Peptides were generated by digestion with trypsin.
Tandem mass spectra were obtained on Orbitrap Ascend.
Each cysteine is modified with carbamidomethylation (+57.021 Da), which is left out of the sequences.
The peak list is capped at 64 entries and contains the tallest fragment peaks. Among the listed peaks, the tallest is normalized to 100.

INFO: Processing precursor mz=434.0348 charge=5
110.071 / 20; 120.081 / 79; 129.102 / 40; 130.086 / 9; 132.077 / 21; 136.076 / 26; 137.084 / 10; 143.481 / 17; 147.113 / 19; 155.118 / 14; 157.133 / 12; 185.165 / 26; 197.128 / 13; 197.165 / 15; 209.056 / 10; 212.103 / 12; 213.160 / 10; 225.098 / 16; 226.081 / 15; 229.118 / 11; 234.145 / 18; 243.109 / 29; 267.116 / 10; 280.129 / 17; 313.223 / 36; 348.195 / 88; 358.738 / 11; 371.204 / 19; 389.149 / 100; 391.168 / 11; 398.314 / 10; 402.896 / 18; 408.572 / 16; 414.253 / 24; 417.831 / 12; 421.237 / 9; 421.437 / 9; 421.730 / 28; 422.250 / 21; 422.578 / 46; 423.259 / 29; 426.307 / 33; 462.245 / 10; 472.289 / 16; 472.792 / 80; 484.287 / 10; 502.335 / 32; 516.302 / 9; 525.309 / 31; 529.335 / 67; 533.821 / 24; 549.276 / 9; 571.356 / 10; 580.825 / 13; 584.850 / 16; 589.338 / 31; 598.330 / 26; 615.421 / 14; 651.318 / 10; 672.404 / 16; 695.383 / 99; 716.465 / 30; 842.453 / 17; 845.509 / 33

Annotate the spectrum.
y1 (147.113), y2 (234.145), y3 (371.204), y4 (484.287), y5 (598.330), y6 (695.383), y6^2+ (348.195), y7 (842.453), y7^2+ (421.730), b3 (313.223), b4 (426.307), b10^2+ (525.309), b11^2+ (589.338), y1-18 (129.102), y1-17 (130.086), b10-18^2+ (516.302), b11-17^2+ (580.825), a4 (398.314), prec-64^5+ (421.237), int(PNIH) (462.245), int(PNIHS) (549.276), imm(H) (110.071), imm(F) (120.081), prec-64^5+ isotope (421.437)

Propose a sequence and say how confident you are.
KLALTASHINQM[Oxidation]FPNIHSK
Conf.: 0.99

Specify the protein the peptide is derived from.
Condensin complex subunit dpy-26 (dpy-26, G5EGE9), residues 958 to 976.

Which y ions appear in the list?
y1, y2, y3, y4, y5, y6 and y7.

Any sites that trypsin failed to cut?
Yes; the enzyme missed 1, after K1.

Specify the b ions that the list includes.
b3, b4, b10 and b11.